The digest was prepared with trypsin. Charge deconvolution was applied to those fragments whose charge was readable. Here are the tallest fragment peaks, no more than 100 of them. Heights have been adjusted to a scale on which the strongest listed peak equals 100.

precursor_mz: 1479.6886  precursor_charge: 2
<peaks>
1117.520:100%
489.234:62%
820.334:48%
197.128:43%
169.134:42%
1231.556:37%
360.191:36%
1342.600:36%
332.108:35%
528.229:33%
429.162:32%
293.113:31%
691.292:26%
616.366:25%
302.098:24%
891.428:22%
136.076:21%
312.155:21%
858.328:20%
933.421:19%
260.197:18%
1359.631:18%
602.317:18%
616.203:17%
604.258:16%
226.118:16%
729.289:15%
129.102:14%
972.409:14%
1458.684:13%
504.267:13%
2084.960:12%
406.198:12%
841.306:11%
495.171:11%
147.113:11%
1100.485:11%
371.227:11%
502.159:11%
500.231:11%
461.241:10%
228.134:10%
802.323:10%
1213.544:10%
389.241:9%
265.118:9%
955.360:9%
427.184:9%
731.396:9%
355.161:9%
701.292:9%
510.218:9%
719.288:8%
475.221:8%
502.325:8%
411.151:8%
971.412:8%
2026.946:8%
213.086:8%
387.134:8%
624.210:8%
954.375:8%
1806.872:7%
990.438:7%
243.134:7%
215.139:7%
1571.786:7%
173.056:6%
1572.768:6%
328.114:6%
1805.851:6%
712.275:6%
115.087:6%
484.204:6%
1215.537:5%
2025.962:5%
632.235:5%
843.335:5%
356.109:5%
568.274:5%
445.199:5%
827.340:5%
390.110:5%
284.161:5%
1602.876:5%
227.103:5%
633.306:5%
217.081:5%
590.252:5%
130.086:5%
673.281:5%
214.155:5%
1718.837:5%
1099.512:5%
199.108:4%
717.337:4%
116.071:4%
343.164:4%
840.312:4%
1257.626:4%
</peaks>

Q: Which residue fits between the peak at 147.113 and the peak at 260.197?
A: Subtraction gives 113.084, which matches the residue mass of leucine or isoleucine (L/I) (113.084).

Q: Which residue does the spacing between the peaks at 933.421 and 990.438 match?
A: Subtraction gives 57.017, which matches the residue mass of glycine (G) (57.021).

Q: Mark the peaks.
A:
mz,ion
147.113,y1
260.197,y2
389.241,y3
502.325,y4
616.366,y5
731.396,y6
891.428,y7
1117.520,y9
1231.556,y10
1359.631,y11
1458.684,y12
1571.786,y13
1718.837,y14
1805.851,y15
2025.962,y17
217.081,b2
332.108,b3
429.162,b4
528.229,b5
691.292,b6
820.334,b7
933.421,b8
990.438,b9
129.102,y1-H2O
130.086,y1-NH3
371.227,y3-H2O
1099.512,y9-H2O
1100.485,y9-NH3
1213.544,y10-H2O
1342.600,y11-NH3
411.151,b4-H2O
510.218,b5-H2O
673.281,b6-H2O
802.323,b7-H2O
169.134,int. PV-CO
197.128,int. PV
199.108,int. PE-CO
213.086,int. DP
215.139,int. EI-CO
227.103,int. PE
228.134,int. VQ
243.134,int. EI
265.118,int. YE-CO
293.113,int. YE
312.155,int. DPV
328.114,int. DDP
343.164,int. DNL
360.191,int. PVY
387.134,int. PEC[Carbamidomethyl]
390.110,int. C[Carbamidomethyl]DN
406.198,int. YEI
427.184,int. DDPV
475.221,int. DPVY
489.234,int. PVYE
502.159,int. PEC[Carbamidomethyl]D
602.317,int. PVYEI
616.203,int. PEC[Carbamidomethyl]DN
729.289,int. PEC[Carbamidomethyl]DNL
136.076,immonium Y

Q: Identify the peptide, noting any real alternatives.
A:
- TDDPVYEIGYSFLVQNPEC[Carbamidomethyl]DNLEIK | confident